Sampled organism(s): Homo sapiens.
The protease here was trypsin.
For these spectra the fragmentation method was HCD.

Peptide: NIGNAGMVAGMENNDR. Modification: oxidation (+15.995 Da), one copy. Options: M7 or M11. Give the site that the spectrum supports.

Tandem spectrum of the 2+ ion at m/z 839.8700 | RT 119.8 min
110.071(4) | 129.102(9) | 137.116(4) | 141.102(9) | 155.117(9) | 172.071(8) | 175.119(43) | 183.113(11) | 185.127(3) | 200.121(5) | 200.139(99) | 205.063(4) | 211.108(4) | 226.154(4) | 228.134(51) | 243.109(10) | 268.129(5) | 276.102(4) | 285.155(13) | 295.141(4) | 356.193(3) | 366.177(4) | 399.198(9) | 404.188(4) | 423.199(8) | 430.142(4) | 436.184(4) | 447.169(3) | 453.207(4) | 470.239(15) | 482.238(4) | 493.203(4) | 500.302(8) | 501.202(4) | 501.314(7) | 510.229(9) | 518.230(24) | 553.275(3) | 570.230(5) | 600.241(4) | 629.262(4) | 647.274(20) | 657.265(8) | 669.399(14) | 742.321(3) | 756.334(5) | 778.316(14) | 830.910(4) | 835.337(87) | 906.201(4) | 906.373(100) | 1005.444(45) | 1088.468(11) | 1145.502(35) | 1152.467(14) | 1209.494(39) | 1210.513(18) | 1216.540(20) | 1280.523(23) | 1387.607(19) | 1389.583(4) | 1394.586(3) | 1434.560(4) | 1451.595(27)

NIGNAGM[+15.9949]VAGMENNDR, modified at M7. Agreement with y7 at 835.337, y8 at 906.373 and y9 at 1005.444 is found for M7 but not for M11.

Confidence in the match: near certain
Fragment assignments: int(GN) 172.071, y1 175.119, a2 200.139, int(GM[+15.9949]) 205.063, b2-NH3 211.108, b2 228.134, int(GNA) 243.109, b3-NH3 268.129, int(AGM[+15.9949]) 276.102, b3 285.155, int(IGNA) 356.193, b4 399.198, y3 404.188, b5-NH3 453.207, b5 470.239, y4-NH3 501.202, b6-NH3 510.229, y4 518.230, y5-H2O 629.262, y5 647.274, b7-NH3 657.265, b8-NH3 756.334, y6 778.316, y7 835.337, y8 906.373, y9 1005.444, y11-CH4SO 1145.502, y10 1152.467, y11 1209.494, y12-CH4SO 1216.540, y12 1280.523, y14-CH4SO 1387.607, b14 1389.583, y13 1394.586, y14-NH3 1434.560, y14 1451.595